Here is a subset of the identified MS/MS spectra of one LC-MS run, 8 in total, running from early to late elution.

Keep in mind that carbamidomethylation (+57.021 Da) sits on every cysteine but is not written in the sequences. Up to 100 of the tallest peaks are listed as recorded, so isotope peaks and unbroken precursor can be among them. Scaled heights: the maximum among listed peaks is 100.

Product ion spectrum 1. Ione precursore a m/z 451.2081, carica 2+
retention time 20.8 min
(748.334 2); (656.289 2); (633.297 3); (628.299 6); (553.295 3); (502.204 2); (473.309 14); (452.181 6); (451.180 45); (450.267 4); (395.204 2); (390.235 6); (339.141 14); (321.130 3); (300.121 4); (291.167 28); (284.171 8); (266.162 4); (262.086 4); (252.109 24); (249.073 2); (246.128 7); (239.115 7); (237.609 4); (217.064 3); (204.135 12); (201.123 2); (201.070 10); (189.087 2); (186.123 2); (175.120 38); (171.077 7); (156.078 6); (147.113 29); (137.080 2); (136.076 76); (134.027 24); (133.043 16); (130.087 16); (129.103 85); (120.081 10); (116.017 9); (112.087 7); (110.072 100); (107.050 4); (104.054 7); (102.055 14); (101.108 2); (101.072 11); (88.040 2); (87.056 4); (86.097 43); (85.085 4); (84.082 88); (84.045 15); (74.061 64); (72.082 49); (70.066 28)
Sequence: M(+15.99)NSYVSGK
Match confidence: 0.99
Modifications: oxidation on M1; Explained intensity: 42%
Peak labels: {"147.113": "y1", "204.135": "y2", "291.167": "y3", "390.235": "y4", "553.295": "y5", "262.086": "b2", "129.103": "y1-H2O", "130.087": "y1-NH3", "186.123": "y2-H2O", "72.082": "immonium V", "84.082": "immonium K-NH3", "87.056": "immonium N", "101.108": "immonium K", "104.054": "immonium M", "136.076": "immonium Y", "85.085": "immonium K-NH3+i", "137.080": "immonium Y+i"}

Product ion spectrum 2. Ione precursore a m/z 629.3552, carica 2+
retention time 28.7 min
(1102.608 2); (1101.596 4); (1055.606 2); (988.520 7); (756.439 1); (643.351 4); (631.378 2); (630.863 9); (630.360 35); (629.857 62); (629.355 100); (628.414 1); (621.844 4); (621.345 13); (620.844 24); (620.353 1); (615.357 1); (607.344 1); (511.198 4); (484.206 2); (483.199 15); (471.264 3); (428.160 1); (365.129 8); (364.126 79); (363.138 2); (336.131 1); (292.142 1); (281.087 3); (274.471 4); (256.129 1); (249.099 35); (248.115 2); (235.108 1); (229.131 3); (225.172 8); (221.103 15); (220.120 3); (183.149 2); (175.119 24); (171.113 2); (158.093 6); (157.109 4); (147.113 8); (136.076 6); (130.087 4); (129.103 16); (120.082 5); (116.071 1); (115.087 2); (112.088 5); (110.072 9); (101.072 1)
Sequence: RITSGQLNAAAR
Match confidence: 0.90
Modifications: none; Explained intensity: 56%
Peak labels: {"175.119": "y1", "615.357": "y6", "988.520": "y10", "1101.596": "y11", "643.351": "b6", "756.439": "b7", "471.264": "b9²⁺", "157.109": "y1-H2O", "158.093": "y1-NH3", "229.131": "y2-NH3", "620.353": "precursor-H2O²⁺", "620.844": "precursor-NH3²⁺", "629.355": "precursor²⁺", "101.072": "immonium Q", "112.088": "immonium R-NH3", "621.345": "precursor-NH3²⁺+i", "621.844": "precursor-NH3²⁺+2i", "629.857": "precursor²⁺+i", "630.360": "precursor²⁺+2i", "630.863": "precursor²⁺+3i", "1102.608": "y11+i"}

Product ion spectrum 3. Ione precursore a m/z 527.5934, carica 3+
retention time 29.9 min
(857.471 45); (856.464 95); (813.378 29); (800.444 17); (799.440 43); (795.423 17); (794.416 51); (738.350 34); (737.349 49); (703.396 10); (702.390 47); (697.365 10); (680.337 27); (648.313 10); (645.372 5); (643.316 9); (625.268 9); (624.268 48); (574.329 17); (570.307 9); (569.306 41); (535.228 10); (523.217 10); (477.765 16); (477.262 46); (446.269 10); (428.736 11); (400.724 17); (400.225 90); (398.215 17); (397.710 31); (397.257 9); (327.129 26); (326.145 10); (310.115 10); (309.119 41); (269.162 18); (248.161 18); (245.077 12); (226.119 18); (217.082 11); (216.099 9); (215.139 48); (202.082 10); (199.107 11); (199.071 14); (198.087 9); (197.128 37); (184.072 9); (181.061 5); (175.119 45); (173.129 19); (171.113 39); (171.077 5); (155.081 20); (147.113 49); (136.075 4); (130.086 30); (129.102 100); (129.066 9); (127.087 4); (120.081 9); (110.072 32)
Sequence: QSQISENPQGDHLK
Match confidence: 0.90
Modifications: none; Explained intensity: 33%
Peak labels: {"147.113": "y1", "397.257": "y3", "569.306": "y5", "697.365": "y6", "794.416": "y7", "397.710": "y7²⁺", "216.099": "b2", "129.102": "y1-H2O", "130.086": "y1-NH3", "680.337": "y6-NH3", "198.087": "b2-H2O", "199.071": "b2-NH3", "326.145": "b3-H2O", "327.129": "b3-NH3", "310.115": "int(GDH)", "535.228": "int(PQGDH)", "648.313": "int(PQGDHL)", "110.072": "immonium H", "398.215": "y7²⁺+i", "570.307": "y5+i", "795.423": "y7+i"}
Likely also present: TPGPGAQSALR, charge 2, m/z 527.79; its peaks: y1 175.119, b2 199.107, y5 574.329, y6 645.372, y7 702.390, y8 799.440, y9 856.464

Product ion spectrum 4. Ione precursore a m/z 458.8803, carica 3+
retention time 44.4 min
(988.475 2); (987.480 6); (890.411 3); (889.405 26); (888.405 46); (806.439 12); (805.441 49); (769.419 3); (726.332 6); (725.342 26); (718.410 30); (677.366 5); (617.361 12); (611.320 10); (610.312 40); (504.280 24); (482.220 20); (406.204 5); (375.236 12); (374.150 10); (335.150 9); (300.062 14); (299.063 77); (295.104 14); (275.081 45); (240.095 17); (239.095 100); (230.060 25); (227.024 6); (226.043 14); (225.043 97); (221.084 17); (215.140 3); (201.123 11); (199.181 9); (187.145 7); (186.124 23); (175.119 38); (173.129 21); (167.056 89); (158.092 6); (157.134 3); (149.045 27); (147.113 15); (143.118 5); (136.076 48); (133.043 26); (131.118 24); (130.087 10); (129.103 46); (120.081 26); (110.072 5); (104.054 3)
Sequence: ICNVYDKFCR
Match confidence: 0.99
Modifications: only the fixed ones; Explained intensity: 28%
Peak labels: {"175.119": "y1", "335.150": "y2", "482.220": "y3", "610.312": "y4", "725.342": "y5", "888.405": "y6", "987.480": "y7", "158.092": "y1-NH3", "374.150": "int(CNV)", "120.081": "immonium F", "133.043": "immonium C(cam)", "136.076": "immonium Y", "611.320": "y4+i", "889.405": "y6+i", "890.411": "y6+2i", "988.475": "y7+i"}
Likely also present: ISTLESIR, charge 2, m/z 459.77; its peaks: b2 201.123, y3 375.236, y4 504.280, y5 617.361, y6 718.410, y7 805.441

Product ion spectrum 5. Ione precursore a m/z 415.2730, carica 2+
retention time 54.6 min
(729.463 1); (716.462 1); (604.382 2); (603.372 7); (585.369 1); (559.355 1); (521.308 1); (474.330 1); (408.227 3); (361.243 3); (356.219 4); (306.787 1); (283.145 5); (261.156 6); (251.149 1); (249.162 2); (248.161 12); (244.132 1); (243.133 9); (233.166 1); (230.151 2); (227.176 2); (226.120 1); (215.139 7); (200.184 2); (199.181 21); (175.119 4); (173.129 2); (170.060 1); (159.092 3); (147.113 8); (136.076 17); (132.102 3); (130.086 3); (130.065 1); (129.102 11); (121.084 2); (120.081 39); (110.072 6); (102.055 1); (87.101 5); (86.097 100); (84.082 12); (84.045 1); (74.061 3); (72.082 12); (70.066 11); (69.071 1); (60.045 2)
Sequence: LIELLTK
Match confidence: 0.98
Modifications: none; Explained intensity: 64%
Peak labels: {"147.113": "y1", "248.161": "y2", "361.243": "y3", "474.330": "y4", "603.372": "y5", "716.462": "y6", "227.176": "b2", "356.219": "b3", "129.102": "y1-H2O", "130.086": "y1-NH3", "230.151": "y2-H2O", "199.181": "a2", "215.139": "int(LT)", "243.133": "int(IE)", "74.061": "immonium T", "84.045": "immonium E-H2O", "84.082": "immonium K-NH3", "86.097": "immonium L/I", "102.055": "immonium E", "87.101": "immonium L/I+i", "200.184": "a2+i", "249.162": "y2+i"}

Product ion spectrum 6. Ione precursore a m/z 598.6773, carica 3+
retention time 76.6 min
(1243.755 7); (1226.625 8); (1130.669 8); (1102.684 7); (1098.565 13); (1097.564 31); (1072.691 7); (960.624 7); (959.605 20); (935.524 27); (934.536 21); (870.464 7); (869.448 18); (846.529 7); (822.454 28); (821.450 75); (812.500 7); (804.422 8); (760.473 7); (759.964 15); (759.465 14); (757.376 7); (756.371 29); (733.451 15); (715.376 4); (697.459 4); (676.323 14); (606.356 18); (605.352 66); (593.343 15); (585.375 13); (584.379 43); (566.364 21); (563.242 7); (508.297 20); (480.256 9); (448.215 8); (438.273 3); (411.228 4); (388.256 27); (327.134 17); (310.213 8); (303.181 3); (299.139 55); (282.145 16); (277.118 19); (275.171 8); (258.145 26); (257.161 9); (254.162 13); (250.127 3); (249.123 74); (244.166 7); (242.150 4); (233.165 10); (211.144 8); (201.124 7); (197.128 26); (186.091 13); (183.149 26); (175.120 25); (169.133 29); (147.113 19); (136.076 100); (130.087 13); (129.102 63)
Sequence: FEPRPELIDLPVLQK
Match confidence: 0.99
Modifications: none; Explained intensity: 38%
Peak labels: {"147.113": "y1", "275.171": "y2", "388.256": "y3", "244.166": "y4²⁺", "584.379": "y5", "697.459": "y6", "812.500": "y7", "759.465": "y13²⁺", "277.118": "b2", "756.371": "b6", "869.448": "b7", "1097.564": "b9", "129.102": "y1-H2O", "130.087": "y1-NH3", "257.161": "y2-H2O", "258.145": "y2-NH3", "249.123": "a2", "310.213": "int(LPV)", "438.273": "int(PVLQ)", "480.256": "int(EPRP)", "593.343": "int(PRPEL)", "250.127": "a2+i", "757.376": "b6+i", "759.964": "y13²⁺+i", "1098.565": "b9+i"}

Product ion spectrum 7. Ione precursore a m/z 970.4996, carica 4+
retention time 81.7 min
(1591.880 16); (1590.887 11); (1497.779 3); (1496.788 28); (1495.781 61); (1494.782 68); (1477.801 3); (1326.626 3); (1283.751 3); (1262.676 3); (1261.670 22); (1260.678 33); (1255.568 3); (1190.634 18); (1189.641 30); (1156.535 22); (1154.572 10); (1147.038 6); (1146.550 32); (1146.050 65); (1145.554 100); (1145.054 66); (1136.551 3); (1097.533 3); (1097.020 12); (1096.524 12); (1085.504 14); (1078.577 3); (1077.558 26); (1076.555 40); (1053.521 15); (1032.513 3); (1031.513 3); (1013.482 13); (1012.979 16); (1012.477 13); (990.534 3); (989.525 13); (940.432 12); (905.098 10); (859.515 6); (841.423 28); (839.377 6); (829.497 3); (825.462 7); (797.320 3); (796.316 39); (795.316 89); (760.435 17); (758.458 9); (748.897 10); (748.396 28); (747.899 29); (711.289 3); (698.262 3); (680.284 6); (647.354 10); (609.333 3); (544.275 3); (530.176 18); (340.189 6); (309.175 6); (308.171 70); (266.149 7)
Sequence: VHAPEIIVDKDIFLPPAPSDDDPHALSCAGGVVLASR
Match confidence: 0.90
Modifications: only the fixed ones; Explained intensity: 74%
Peak labels: {"758.458": "y8", "829.497": "y9", "989.525": "y10", "1076.555": "y11", "1189.641": "y12", "1260.678": "y13", "1494.782": "y15", "747.899": "y15²⁺", "1012.477": "y20²⁺", "1096.524": "y22²⁺", "1145.054": "y23²⁺", "308.171": "b3", "647.354": "b6", "760.435": "b7", "859.515": "b8", "609.333": "b11²⁺", "1477.801": "b13", "1590.887": "b14", "1136.551": "y23-NH3²⁺", "266.149": "int(PPA)", "340.189": "int(PEI)", "530.176": "int(PSDDD)", "309.175": "b3+i", "748.396": "y15²⁺+i", "748.897": "y15²⁺+2i", "990.534": "y10+i", "1012.979": "y20²⁺+i", "1013.482": "y20²⁺+2i", "1077.558": "y11+i", "1097.020": "y22²⁺+i", "1145.554": "y23²⁺+i", "1146.050": "y23²⁺+2i", "1146.550": "y23²⁺+3i", "1190.634": "y12+i", "1495.781": "y15+i", "1496.788": "y15+2i", "1497.779": "y15+3i", "1591.880": "b14+i"}

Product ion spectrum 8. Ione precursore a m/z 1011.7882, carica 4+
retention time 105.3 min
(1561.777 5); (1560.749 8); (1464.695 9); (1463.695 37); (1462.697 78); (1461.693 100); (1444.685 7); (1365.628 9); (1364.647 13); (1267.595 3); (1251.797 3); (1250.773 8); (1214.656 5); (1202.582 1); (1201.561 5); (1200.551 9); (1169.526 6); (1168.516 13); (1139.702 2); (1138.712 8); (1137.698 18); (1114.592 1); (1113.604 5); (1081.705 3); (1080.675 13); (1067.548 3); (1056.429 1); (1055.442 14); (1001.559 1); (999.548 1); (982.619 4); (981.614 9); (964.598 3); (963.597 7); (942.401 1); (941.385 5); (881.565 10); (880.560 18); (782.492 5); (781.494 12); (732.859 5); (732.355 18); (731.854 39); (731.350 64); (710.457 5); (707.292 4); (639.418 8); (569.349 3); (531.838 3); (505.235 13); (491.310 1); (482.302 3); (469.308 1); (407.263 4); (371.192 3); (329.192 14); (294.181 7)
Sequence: KGGLIGLAAVTVGLSTEAAQYLEQIVPPVINSFSDQDSR
Match confidence: 0.90
Modifications: none; Explained intensity: 89%
Peak labels: {"505.235": "y4", "707.292": "y6", "941.385": "y8", "1055.442": "y9", "1168.516": "y10", "1267.595": "y11", "1364.647": "y12", "1461.693": "y13", "731.350": "y13²⁺", "1560.749": "y14", "469.308": "b5", "639.418": "b7", "710.457": "b8", "781.494": "b9", "880.560": "b10", "981.614": "b11", "491.310": "b11²⁺", "1080.675": "b12", "1137.698": "b13", "569.349": "b13²⁺", "1250.773": "b14", "1444.685": "y13-NH3", "963.597": "b11-H2O", "482.302": "b11-H2O²⁺", "531.838": "b12-H2O²⁺", "1113.604": "b23-NH3²⁺", "294.181": "int(VPP)", "371.192": "int(LEQ)", "407.263": "int(IVPP)", "731.854": "y13²⁺+i", "732.355": "y13²⁺+2i", "732.859": "y13²⁺+3i", "782.492": "b9+i", "881.565": "b10+i", "964.598": "b11-H2O+i", "982.619": "b11+i", "1169.526": "y10+i", "1462.697": "y13+i", "1463.695": "y13+2i", "1464.695": "y13+3i"}

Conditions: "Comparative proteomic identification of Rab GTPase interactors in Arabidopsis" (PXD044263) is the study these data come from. Sample organism: Arabidopsis thaliana. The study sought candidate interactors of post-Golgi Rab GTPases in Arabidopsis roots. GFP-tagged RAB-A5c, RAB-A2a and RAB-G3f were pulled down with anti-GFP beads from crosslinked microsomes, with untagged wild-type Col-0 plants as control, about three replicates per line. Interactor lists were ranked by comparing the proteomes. Liquid-grown seedling roots treated with NAA; DTSSP crosslinking, microsome solubilisation in CHAPS, anti-GFP magnetic bead co-IP; short SDS-PAGE, in-gel trypsin digestion; C18 nanoLC 60 min gradient, Q Exactive HF, top-12 HCD. Experimental condition: strain: Col-0; material: roots; treatment: naphthyl acetic acid; dose: 5 µM; time: 3 days after treatment (17 days growth); medium: 0.3x Murashige and Skoog, 1% sucrose, liquid; extract: anti-GFP co-immunoprecipitation of crosslinked microsomes. The peptides result from digestion with trypsin.